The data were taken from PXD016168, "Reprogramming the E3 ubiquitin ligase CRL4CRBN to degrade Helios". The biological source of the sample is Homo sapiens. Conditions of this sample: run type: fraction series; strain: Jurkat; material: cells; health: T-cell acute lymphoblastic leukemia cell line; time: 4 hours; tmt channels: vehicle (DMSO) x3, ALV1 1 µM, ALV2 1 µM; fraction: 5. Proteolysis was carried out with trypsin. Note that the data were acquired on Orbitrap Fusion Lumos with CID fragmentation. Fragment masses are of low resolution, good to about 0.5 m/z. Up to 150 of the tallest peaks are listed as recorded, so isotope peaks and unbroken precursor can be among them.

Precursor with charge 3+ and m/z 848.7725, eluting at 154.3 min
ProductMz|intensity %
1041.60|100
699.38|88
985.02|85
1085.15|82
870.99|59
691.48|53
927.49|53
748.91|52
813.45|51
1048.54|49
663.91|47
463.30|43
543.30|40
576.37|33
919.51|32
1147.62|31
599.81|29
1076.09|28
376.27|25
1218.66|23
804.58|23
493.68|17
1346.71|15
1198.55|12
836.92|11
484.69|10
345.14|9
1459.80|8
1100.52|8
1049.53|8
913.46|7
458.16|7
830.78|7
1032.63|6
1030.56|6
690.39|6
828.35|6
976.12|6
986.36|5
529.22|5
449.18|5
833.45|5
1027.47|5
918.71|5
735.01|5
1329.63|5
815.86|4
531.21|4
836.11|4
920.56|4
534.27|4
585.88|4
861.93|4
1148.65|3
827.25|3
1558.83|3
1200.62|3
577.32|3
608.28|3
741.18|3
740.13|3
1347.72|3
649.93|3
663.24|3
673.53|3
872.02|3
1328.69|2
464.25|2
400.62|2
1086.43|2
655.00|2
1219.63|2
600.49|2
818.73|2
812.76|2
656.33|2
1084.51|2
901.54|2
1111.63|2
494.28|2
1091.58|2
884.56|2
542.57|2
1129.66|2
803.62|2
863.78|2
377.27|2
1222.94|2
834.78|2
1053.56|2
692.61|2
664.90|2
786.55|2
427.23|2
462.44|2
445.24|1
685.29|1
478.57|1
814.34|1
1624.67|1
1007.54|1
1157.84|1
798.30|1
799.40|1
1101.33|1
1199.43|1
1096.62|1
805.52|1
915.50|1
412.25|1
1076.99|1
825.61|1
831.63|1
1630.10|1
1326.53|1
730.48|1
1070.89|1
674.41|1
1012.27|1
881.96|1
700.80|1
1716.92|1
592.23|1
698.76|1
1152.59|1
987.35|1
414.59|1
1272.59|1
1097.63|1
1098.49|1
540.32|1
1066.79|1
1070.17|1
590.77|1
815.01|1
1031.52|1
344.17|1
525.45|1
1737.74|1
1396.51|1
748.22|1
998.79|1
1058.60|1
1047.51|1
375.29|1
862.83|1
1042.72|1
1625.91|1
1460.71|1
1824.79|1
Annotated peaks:
mz,ion
345.14,b1
376.27,y1
377.27,y1 iso1
458.16,b6++
463.30,y2
464.25,y2 iso1
484.69,b7-H2O++
493.68,b7++
531.21,b3
543.30,b8++
576.37,y3
577.32,y3 iso1
599.81,b9++
663.24,a4
663.91,b10++
690.39,b11-H2O++
691.48,y4
692.61,y4 iso1
699.38,b11++
748.91,b12++
804.58,y5
805.52,y5 iso1
813.45,b13++
828.35,b5
861.93,b14-H2O++
870.99,b14++
919.51,y6
920.56,y6 iso1
927.49,y15++ or b15++
985.02,b16++
986.36,b7
987.35,b7 iso1
1030.56,y7-H2O
1031.52,y7-H2O iso1
1032.63,b17-H2O++
1041.60,b17++
1048.54,y7
1049.53,y7 iso1
1076.09,b18-H2O++
1085.15,b18++
1100.52,y18++
1147.62,y8
1148.65,y8 iso1
1198.55,b9
1199.43,b9 iso1
1200.62,y9-H2O
1218.66,y9
1219.63,y9 iso1
1328.69,y10-H2O
1346.71,y10
1347.72,y10 iso1
1459.80,y11
1460.71,y11 iso1
1558.83,y12
Best candidate: [TMT6plex]-N[Deamidated]GEC[Carbamidomethyl]HSAVIQAVEDLDLSK[TMT6plex]
How sure: very high, 98%
Molecular formula: C102[13C]8H180N26[15N]2O38S
Calculated monoisotopic mass: 2543.2943 Da
Precursor mass error: +0.5 ppm
Matched intensity: 86%
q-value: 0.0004
Source protein: Small subunit processome component 20 homolog (UTP20, O75691)
Protein's organism: Homo sapiens
Precursor neutral mass: 2543.296 Da
Order not shown by the fragments: G2-E3, C4-H5